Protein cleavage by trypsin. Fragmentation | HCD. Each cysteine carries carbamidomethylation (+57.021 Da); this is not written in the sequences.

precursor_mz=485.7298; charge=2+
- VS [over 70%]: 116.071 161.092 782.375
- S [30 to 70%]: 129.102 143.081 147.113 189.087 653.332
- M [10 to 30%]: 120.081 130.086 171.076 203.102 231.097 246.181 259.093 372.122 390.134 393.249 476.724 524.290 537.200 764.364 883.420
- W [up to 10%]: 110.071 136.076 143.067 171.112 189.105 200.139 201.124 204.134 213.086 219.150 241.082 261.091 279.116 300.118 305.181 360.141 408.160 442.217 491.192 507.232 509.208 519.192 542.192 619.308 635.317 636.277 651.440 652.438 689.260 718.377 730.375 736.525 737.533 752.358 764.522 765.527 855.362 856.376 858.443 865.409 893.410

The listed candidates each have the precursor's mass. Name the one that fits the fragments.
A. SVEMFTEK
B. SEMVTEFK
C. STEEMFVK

Choose C, STEEMFVK. The b and y ion matches total 3 for A, 3 for B and 9 for C.

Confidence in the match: high, 99%
Annotated peaks: y6 782.375, a2 161.092, y5 653.332, y1 147.113, b2 189.087, y1-H2O 129.102, b2-H2O 171.076, y2 246.181, y4 524.290, int EEM 390.134, immonium F 120.081, y3 393.249, y6-H2O 764.364, y1-NH3 130.086, int EE 259.093, int EEM-H2O 372.122, int TE-CO 203.102, y7 883.420, precursor-H2O²⁺ 476.724, int TE 231.097, int EEMF 537.200, b3-H2O 300.118, int EMF 408.160, y5-H2O 635.317, int TE-H2O 213.086, int MF 279.116, int EM 261.091, y7²⁺ 442.217, int EE-H2O 241.082, y7-H2O 865.409, int TEE 360.141